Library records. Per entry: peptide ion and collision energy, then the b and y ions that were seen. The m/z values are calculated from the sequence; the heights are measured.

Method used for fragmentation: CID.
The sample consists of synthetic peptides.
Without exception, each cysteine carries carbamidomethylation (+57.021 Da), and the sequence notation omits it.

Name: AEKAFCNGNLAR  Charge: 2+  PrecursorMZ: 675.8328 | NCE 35
201.0870	20	b2
246.1561	90	y2
329.1819	130	b3
359.2401	60	y3
400.2191	270	b4
473.2831	60	y4
476.2269	60	y8^2
496.7164	10	b9^2
511.7455	70	y9^2
530.3045	260	y5
547.2875	240	b5
553.2584	30	b10^2
575.7929	849	y10^2
588.7770	50	b11^2
640.3142	190	y11^2
644.3475	739	y6
707.3181	90	b6
804.3781	549	y7
821.3610	70	b7
878.3825	30	b8
951.4465	999	y8
992.4254	40	b9
1022.4836	819	y9
1105.5095	20	b10
1150.5786	50	y10
1176.5466	60	b11

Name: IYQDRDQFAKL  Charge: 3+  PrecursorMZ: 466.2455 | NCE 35
260.1969	10	y2
277.1547	160	b2
331.2340	20	y3
396.1878	20	b6^2
405.2133	40	b3
439.2481	20	y7^2
460.2170	20	b7^2
478.3024	30	y4
496.7616	140	y8^2
520.2402	20	b4
560.7909	999	y9^2
606.3610	20	y5
633.3173	30	b10^2
642.3226	769	y10^2

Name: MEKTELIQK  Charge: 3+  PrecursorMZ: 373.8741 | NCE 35
147.1128	40	y1
194.6314	120	y3^2
251.1734	20	y4^2
261.0904	180	b2
275.1714	40	y2
310.1414	30	b5^2
315.6947	30	y5^2
366.2185	30	y6^2
366.6835	50	b6^2
388.2554	120	y3
389.1853	60	b3
423.2255	20	b7^2
430.2660	999	y7^2
490.2330	20	b4
494.7873	579	y8^2
501.3395	70	y4
619.2756	20	b5
630.3821	10	y5
731.4298	70	y6
732.3597	40	b6

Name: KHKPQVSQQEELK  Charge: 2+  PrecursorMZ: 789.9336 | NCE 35
266.1612	100	b2
394.2561	80	b3
518.2820	20	y4
531.2961	10	b9^2
593.3091	20	y10^2
619.3674	10	b5
646.3406	10	y5
657.3566	200	y11^2
660.3387	30	b11^2
716.8808	370	b12^2
718.4359	140	b6
725.8860	679	y12^2
861.4312	50	y7
933.5265	30	b8
1088.5582	30	y9
1185.6110	999	y10
1313.7059	150	y11
1319.6703	40	b11
1432.7543	10	b12
1450.7649	10	y12

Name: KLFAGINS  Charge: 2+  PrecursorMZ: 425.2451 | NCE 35
220.0928	464	y2
242.1863	71	b2
315.7023	71	b6^2
333.1768	36	y3
372.7238	178	b7^2
389.2547	250	b3
390.1983	143	y4
460.2918	178	b4
461.2354	250	y5
517.3133	107	b5
608.3038	71	y6
630.3973	999	b6
744.4403	428	b7

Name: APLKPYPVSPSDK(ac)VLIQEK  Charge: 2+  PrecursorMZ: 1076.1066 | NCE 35
404.2140	50	y3
410.2762	110	b4
507.3289	20	b5
517.2980	70	y4
525.8027	10	b10^2
551.3112	10	y9^2
569.3188	40	b11^2
599.8375	50	y10^2
630.3821	80	y5
670.3923	250	b6
692.8878	10	y12^2
729.4505	40	y6
741.4141	80	y13^2
761.4192	20	b14^2
767.4450	30	b7
817.9612	20	b15^2
866.5134	210	b8
871.4722	100	y15^2
874.5033	30	b16^2
899.5560	280	y7
935.5197	519	y16^2
938.5326	40	b17^2
953.5455	170	b9
992.0617	100	y17^2
1003.0539	50	b18^2
1014.5830	50	y8
1040.5880	50	y18^2
1050.5983	20	b10
1101.6150	30	y9
1198.6677	190	y10
1252.6572	200	b12
1285.6998	280	y11
1422.7627	30	b13
1481.8210	569	y13
1521.8312	190	b14
1634.9152	110	b15
1644.8843	40	y14
1741.9371	999	y15
1747.9993	210	b16
1870.0320	20	y16
1876.0579	10	b17

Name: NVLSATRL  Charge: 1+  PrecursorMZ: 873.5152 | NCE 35
327.2027	130	b3
389.2507	60	y3
414.2347	100	b4
460.2878	90	y4
485.2718	60	b5
547.3198	80	y5
586.3195	110	b6
660.4039	30	y6
742.4206	999	b7
759.4723	130	y7

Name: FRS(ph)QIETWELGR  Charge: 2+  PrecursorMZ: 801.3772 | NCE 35
232.1404	30	y2
304.1768	170	b2
345.2245	180	y3
381.2007	30	y6^2
421.1838	20	b6^2
445.7220	50	y7^2
471.1752	100	b3
474.2671	160	y4
502.2640	90	y8^2
564.7473	40	b8^2
566.2933	30	y9^2
599.2338	210	b4
629.2686	90	b9^2
649.7925	80	y10^2
660.3464	719	y5
685.8107	290	b10^2
712.3178	280	b5
714.3214	190	b11^2
727.8430	160	y11^2
761.3940	999	y6
841.3604	270	b6
890.4366	320	y7
942.4081	60	b7
1003.5208	140	y8
1128.4874	50	b8
1131.5793	240	y9
1257.5300	120	b9
1298.5776	100	y10
1370.6140	60	b10
1427.6355	30	b11

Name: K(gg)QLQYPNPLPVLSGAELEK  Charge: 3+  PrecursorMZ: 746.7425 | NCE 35
242.6475	20	b3^2
371.2037	20	b2
389.2395	20	y3
423.7320	20	y8^2
436.7349	10	b6^2
484.2878	30	b3
493.7563	50	b7^2
518.2820	40	y4
521.7926	340	y10^2
542.2827	120	b8^2
578.3346	10	y11^2
589.3192	20	y5
598.8248	709	b9^2
612.3464	50	b4
626.8610	60	y12^2
646.3406	160	y6
647.3511	80	b10^2
683.8824	20	y13^2
696.8853	40	b11^2
732.4089	120	y14^2
733.3727	130	y7
775.4097	140	b5
796.9434	130	b13^2
813.9405	50	y15^2
825.4541	40	b14^2
846.4567	100	y8
860.9727	50	b15^2
872.4625	30	b6
877.9698	40	y16^2
925.4940	20	b16^2
934.5118	30	y17^2
945.5251	20	y9
982.0360	40	b17^2
986.5054	80	b7
998.5411	30	y18^2
1042.5779	999	y10
1046.5573	60	b18^2
1196.6422	150	b9
1252.7147	20	y12

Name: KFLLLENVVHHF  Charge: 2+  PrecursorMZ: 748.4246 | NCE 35
276.1707	70	b2
303.1452	420	y2
389.2547	100	b3
440.2041	300	y3
441.2169	50	y7^2
497.7589	40	y8^2
502.3388	250	b4
528.8262	20	b9^2
539.2725	210	y4
554.3009	60	y9^2
597.3557	150	b10^2
610.8430	190	y10^2
615.4229	390	b5
638.3409	150	y5
665.8851	929	b11^2
684.3771	599	y11^2
752.3839	60	y6
858.5084	50	b7
881.4265	559	y7
957.5768	320	b8
994.5105	649	y8
1056.6451	509	b9
1107.5946	390	y9
1193.7041	999	b10
1220.6786	210	y10
1330.7631	10	b11
1367.7471	120	y11

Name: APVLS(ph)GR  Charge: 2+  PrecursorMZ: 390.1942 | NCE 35
169.0972	220	b2
175.1190	30	y1
232.1404	90	y2
268.1656	130	b3
306.1493	699	y5^2
354.6757	999	y6^2
381.2496	559	b4
399.1388	100	y3
512.2228	190	y4
548.2480	10	b5
611.2913	340	y5
708.3440	20	y6